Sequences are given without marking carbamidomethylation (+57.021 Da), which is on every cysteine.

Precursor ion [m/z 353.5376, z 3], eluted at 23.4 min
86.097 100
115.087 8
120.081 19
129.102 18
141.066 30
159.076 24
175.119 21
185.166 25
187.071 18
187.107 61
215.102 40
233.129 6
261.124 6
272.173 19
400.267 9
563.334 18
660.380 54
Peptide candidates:
* ADVLPYKPR [99%]
Molecular formula: C49H79N13O13; Calculated monoisotopic mass: 1057.5920 Da; Share of listed intensity explained: 79%; Bond coverage: 6 of 8; Stretches of unproven order: A1-D2, V3-L4
Peaks accounted for:
  86.097 imm L/I
  159.076 a(2)
  175.119 y(1)
  187.071 b(2)
  187.107 internal DV-28
  215.102 internal DV
  233.129 internal PY-28
  261.124 internal PY
  272.173 y(2)
  400.267 y(3)
  563.334 y(4)
  660.380 y(5)

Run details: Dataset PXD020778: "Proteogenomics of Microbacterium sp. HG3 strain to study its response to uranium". The specimen is from Microbacterium sp. Conditions of this sample: strain: HG3. For digestion, trypsin was used. Data were collected on Q Exactive HF.